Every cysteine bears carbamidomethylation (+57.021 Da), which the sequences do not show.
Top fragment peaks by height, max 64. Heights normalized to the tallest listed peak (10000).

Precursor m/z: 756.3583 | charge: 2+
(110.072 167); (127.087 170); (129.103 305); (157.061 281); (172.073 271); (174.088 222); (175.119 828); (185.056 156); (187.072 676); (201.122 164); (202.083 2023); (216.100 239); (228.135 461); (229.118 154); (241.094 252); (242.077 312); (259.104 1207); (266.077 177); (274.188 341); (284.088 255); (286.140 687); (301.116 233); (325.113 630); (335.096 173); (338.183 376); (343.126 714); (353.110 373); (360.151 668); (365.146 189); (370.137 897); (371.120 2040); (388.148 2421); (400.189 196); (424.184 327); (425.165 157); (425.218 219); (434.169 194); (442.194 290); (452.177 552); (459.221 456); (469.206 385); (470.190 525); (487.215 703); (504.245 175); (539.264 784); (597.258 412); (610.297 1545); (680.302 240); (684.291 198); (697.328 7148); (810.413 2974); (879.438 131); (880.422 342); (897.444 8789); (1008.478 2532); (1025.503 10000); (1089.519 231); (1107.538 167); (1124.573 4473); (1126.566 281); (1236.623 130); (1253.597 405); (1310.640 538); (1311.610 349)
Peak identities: 172.07 [int. NG] | 174.09 [a2] | 175.12 [y1] | 185.06 [b2-NH3] | 187.07 [int. GE] | 201.12 [int. SI] | 202.08 [b2] | 216.10 [int. QS] | 228.14 [int. VQ] | 229.12 [int. EV] | 241.09 [b3-H2O] | 242.08 [b3-NH3] | 259.10 [b3] | 286.14 [int. GEV] | 301.12 [int. NGE] | 338.18 [y2] | 360.15 [a4] | 365.15 [int. NSY] | 370.14 [b4-H2O] | 371.12 [b4-NH3] | 388.15 [b4] | 425.22 [y3] | 459.22 [a5] | 469.21 [b5-H2O] | 470.19 [b5-NH3] | 487.22 [b5] | 539.26 [y4] | 597.26 [b6-H2O] | 610.30 [y5] | 680.30 [y6-NH3] | 684.29 [b7-H2O] | 697.33 [y6] | 810.41 [y7] | 879.44 [y8-H2O] | 880.42 [y8-NH3] | 897.44 [y8] | 1008.48 [y9-NH3] | 1025.50 [y9] | 1107.54 [y10-NH3] | 1124.57 [y10] | 1310.64 [y12]
Match: SNGEVQSISANSYR (prob. 99%)
Mods: none; Chemical formula: C61H98N20O25; Precursor error: +0.6 ppm; Bond coverage: 12 of 13; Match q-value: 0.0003; Species: Enterobacter cloacae; Order not fixed by the main ion series: S1-N2

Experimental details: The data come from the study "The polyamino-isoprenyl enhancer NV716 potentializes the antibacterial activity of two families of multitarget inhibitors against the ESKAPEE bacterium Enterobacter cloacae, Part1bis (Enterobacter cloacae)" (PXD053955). Material from Enterobacter cloacae was analysed. The sample: strain: ATCC 23355; material: cell lysate; extract: streptavidin enrichment of click-labelled proteins. Digestion: trypsin. Acquisition instrument: Q Exactive Plus. Note that fragments of known charge are reported as if singly charged.